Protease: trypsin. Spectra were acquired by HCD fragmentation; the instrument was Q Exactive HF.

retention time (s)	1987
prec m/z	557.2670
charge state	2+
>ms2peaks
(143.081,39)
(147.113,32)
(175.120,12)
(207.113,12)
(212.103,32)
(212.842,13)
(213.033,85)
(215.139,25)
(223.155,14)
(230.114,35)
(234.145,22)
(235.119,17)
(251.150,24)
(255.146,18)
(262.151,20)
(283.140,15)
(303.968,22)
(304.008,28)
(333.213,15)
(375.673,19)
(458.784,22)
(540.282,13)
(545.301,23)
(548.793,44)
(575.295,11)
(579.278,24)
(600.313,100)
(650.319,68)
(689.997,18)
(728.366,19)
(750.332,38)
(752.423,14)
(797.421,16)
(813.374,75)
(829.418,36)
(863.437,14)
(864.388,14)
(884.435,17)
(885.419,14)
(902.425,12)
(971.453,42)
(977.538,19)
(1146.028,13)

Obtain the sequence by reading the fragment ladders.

Precursor at m/z 557.2670 and 2+, hence neutral mass 1112.519 Da.

Here is the y series, read from the C-terminus and starting from water plus a proton (19.018):
y1 147.113: +128.095 = K
y3 333.213: +186.100 = a mass that would fit S + V
y5 579.278: +246.065 = a mass that would fit D + M
y6 650.319: +71.041 = A
y7 813.374: +163.055 = Y
y9 971.453: +158.079 = a mass that would fit A + S, or G + T
Whole peptide (MH+) minus the last y ion: 142.07 = a gap consistent with A + A

Starting from a proton (1.007), the b series reads from the N-terminus:
b2 143.081: +142.074 = a gap consistent with A + A
b3 230.114: +87.033 = S

The complement of y 813.374 lies 71.05 from b 230.114: A

Combined: <142.074>SAYA<246.065><186.100>K. These steps give only the mass of each gap.

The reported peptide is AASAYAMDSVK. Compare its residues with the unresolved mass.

142.074 = AA (calculated 142.074)
246.065 = MD (calculated 246.067)
186.100 = SV (calculated 186.100)
The peptide's calculated mass is 1112.517 Da.

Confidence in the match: 99%
Assigned peaks: 147.113 y1, 333.213 y3, 579.278 y5, 650.319 y6, 813.374 y7, 971.453 y9, 143.081 b2, 230.114 b3, 212.103 b3-H2O, 283.140 b4-H2O